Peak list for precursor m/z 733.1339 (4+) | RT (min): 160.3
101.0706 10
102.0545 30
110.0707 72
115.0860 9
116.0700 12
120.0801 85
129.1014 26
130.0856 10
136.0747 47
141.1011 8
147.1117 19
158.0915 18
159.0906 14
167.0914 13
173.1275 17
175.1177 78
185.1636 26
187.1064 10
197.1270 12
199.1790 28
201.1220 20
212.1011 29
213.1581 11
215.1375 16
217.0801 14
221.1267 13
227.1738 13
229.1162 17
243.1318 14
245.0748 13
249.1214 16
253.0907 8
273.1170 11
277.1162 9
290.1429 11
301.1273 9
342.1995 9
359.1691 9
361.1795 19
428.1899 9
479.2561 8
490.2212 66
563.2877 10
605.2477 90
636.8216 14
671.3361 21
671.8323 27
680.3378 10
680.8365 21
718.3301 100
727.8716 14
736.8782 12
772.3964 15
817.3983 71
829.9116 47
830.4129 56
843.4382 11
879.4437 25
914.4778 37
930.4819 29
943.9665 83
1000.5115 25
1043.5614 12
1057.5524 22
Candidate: LIDHLHNAPNFSLADVEILVLDEADR, probability 99%
Modifications: none
Elemental formula: C130H205N35O42
Monoisotopic mass: 2928.4981 Da
Error: +2.9 ppm
Bonds covered: 21 of 25
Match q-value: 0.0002
Observed mass: 2928.506 Da
Peak labels:
101.0706 10 none
102.0545 30 imm E
110.0707 72 imm H
115.0860 9 none
116.0700 12 none
120.0801 85 imm F
129.1014 26 none
130.0856 10 none
136.0747 47 none
141.1011 8 none
147.1117 19 none
158.0915 18 y1-NH3
159.0906 14 none
167.0914 13 none
173.1275 17 int. SL-CO
175.1177 78 y1
185.1636 26 int. LV-CO
187.1064 10 none
197.1270 12 none
199.1790 28 a2
201.1220 20 int. SL
212.1011 29 int. PN
213.1581 11 int. LV
215.1375 16 int. EI-CO
217.0801 14 int. DE-CO
221.1267 13 none
227.1738 13 b2
229.1162 17 int. ID
243.1318 14 int. EI
245.0748 13 int. DE
249.1214 16 none
253.0907 8 int. DH
273.1170 11 y2-NH3
277.1162 9 none
290.1429 11 y2
301.1273 9 none
342.1995 9 b3
359.1691 9 int. PNF
361.1795 19 y3
428.1899 9 none
479.2561 8 b4
490.2212 66 y4
563.2877 10 b10++
605.2477 90 y5
636.8216 14 b11++
671.3361 21 b12-H2O++
671.8323 27 b12-H2O++ M+1
680.3378 10 b12++
680.8365 21 none
718.3301 100 y6
727.8716 14 b13-H2O++
736.8782 12 b13++
772.3964 15 b14++
817.3983 71 y7
829.9116 47 b15++
830.4129 56 b15++ M+1
843.4382 11 b7
879.4437 25 b16++
914.4778 37 b8
930.4819 29 y8
943.9665 83 b17++
1000.5115 25 b18++
1043.5614 12 y9
1057.5524 22 none

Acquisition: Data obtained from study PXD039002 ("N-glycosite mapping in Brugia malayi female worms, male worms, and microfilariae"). The sample originates from Brugia malayi. The sample: material: microfilariae; time: microfilariae; treatment: PNGase F deglycosylation in 18O water; extract: total tryptic peptides (no enrichment). The protease here was trypsin. Acquisition details: instrument Q Exactive, fragmentation HCD.